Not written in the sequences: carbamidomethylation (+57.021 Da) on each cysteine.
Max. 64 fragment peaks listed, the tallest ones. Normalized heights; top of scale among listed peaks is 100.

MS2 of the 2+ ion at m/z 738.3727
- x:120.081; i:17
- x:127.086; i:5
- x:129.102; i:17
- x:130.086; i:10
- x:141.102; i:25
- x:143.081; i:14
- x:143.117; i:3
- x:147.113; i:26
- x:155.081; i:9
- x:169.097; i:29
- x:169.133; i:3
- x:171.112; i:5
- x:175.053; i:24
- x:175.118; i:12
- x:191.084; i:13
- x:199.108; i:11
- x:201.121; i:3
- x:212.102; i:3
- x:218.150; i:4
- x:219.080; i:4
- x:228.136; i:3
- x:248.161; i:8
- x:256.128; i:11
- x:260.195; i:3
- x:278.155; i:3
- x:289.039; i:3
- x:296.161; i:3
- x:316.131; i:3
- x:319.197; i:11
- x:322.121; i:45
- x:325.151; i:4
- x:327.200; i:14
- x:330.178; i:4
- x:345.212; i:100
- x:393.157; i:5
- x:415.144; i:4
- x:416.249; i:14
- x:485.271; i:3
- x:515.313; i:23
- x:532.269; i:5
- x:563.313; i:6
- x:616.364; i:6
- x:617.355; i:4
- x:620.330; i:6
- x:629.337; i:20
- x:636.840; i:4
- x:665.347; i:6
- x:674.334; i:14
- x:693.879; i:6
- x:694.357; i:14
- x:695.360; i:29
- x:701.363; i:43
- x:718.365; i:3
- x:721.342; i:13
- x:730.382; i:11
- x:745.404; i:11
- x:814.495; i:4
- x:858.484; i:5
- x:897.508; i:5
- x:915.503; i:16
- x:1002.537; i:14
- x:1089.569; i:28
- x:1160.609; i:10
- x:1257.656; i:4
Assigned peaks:
147.113	y1+ +K
218.150	y2+ +A
319.197	y3+ +T
515.313	y5+ +PV
616.364	y6+ +T
745.404	y7+ +E
858.484	y8+ +L
915.503	y9+ +G
1002.537	y10+ +S
1089.569	y11+ +S
1160.609	y12+ +A
1257.656	y13+ +P
629.337	y13++
219.080	b2+ +SM
316.131	b3+ +P
129.102	y1-H2O+
130.086	y1-NH3+
201.121	y2-NH3+
897.508	y9-H2O+
620.330	y13-H2O++
191.084	a2+
256.128	internal PAS
Call: SMPASSGLETPVTAK [0.99]
Modifications: none
Error: -2.0 ppm
From protein: 3-hydroxy-3-methylglutaryl-coenzyme A reductase 2 (HMG2, P12684)
Organism: Saccharomyces cerevisiae
Order taken from the database: S1-M2, P11-V12

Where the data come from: The sample was prepared from Saccharomyces cerevisiae. Protein cleavage by trypsin. Note that the data were acquired on Q Exactive with HCD fragmentation.